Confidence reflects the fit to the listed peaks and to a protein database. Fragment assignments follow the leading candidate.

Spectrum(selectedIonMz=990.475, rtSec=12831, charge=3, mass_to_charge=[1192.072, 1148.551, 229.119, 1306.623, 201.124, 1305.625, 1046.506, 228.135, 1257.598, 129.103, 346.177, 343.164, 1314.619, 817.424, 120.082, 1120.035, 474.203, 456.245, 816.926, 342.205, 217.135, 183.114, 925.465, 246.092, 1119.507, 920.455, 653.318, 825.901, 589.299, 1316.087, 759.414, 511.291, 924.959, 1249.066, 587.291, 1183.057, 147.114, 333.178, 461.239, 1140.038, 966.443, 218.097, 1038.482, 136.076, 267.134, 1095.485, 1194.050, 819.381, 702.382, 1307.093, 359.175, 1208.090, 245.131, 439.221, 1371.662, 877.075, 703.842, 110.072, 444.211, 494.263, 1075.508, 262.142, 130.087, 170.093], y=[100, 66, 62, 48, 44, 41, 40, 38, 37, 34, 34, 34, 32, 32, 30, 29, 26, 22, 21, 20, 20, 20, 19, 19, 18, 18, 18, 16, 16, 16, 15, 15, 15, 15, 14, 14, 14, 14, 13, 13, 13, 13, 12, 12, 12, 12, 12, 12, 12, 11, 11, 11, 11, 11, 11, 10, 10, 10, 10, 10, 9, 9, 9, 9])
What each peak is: 147.11 y1; 262.14 y2; 333.18 y3; 461.24 y4; 589.30 y5; 702.38 y6; 920.46 y8; 759.41 y13++; 816.93 y14++; 924.96 y16++; 1046.51 y18++; 1120.04 y19++; 1148.55 y20++; 1192.07 y21++; 1257.60 y22++; 1314.62 y23++; 229.12 b2; 342.21 b3; 456.25 b4; 587.29 b5; 129.10 y1-H2O; 130.09 y1-NH3; 444.21 y4-NH3; 1140.04 y20-NH3++; 1183.06 y21-H2O++; 1249.07 y22-NH3++; 1305.63 y23-H2O++; 439.22 b4-NH3; 201.12 a2; 218.10 internal-NM-CO; 228.14 internal-IN; 245.13 internal-ML; 246.09 internal-NM; 343.16 internal-DIN; 359.18 internal-INM; 474.20 internal-DINM; 120.08 F immonium; 817.42 y14++ isotope; 925.47 y16++ isotope
Match: IDINMSGFNETDDLKRAESMLQQADK
Match confidence: 99%
Share of listed intensity explained: 72%
Source protein: Plastin-3 (PLS3, P13797)
Location: 321-346
Taxon: Homo sapiens

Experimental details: organism=Homo sapiens. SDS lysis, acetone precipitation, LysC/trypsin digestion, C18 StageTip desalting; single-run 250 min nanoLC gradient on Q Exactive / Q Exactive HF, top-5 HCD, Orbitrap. Sample conditions: material: cell line; strain: IOSE397. Digest: trypsin. For these spectra the fragmentation method was HCD.